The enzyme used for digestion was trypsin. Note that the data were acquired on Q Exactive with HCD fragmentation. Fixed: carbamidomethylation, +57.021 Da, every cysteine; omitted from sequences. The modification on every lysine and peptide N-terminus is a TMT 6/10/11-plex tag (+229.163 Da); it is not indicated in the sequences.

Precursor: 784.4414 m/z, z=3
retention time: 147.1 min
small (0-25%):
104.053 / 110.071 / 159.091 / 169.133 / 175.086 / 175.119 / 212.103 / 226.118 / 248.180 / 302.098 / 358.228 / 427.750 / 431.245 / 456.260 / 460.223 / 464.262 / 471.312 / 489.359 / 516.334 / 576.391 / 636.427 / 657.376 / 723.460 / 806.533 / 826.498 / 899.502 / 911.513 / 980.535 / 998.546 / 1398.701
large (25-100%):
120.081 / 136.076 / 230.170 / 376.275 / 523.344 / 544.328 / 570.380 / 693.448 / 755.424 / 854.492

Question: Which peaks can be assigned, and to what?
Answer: 376.275 (y1 +K); 523.344 (y2 +F); 636.427 (y3 +L); 693.448 (y4 +G); 806.533 (y5 +L); 431.245 (b2 +SN); 544.328 (b3 +L); 755.424 (b5 +PN); 854.492 (b6 +V); 911.513 (b7 +G); 998.546 (b8 +S); 1398.701 (b12); 980.535 (b8-H2O); 516.334 (a3); 826.498 (a6); 212.103 (internal-PN); 302.098 (internal-DAD); 120.081 (imm F); 230.170 (intact tag)

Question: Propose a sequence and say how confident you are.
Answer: SNLPNVGSVDADFLGLFK (confident, 99%)

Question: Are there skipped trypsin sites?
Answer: Zero missed sites.

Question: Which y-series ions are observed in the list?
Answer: y1, y2, y3, y4 and y5.

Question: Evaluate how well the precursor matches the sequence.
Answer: A theoretical m/z of 784.4386 puts the error at +3.6 ppm.